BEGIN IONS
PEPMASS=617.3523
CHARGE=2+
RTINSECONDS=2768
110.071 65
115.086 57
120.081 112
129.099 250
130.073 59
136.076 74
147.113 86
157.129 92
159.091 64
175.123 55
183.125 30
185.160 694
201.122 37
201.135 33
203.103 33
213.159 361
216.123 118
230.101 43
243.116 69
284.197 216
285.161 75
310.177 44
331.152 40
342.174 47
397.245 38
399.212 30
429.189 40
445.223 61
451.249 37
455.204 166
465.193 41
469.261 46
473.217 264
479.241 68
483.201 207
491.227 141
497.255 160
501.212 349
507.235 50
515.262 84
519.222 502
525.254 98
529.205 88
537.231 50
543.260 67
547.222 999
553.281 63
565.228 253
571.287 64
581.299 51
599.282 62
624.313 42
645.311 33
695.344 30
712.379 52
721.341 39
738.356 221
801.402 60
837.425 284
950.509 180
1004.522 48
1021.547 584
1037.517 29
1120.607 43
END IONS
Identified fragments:
- 136.076: immonium Y
- 147.113: y1
- 159.091: immonium W
- 213.159: b2
- 284.197: b3
- 310.177: y2
- 342.174: int. VNQ
- 429.189: int. NQW
- 624.313: y4
- 738.356: y5
- 837.425: y6
- 950.509: y7
- 1004.522: y8-NH3
- 1021.547: y8
- 1120.607: y9
Call: LVALVNQWYK 0.99
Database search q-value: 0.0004; Residues the ladder does not order: Q7-W8

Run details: Enzyme: trypsin.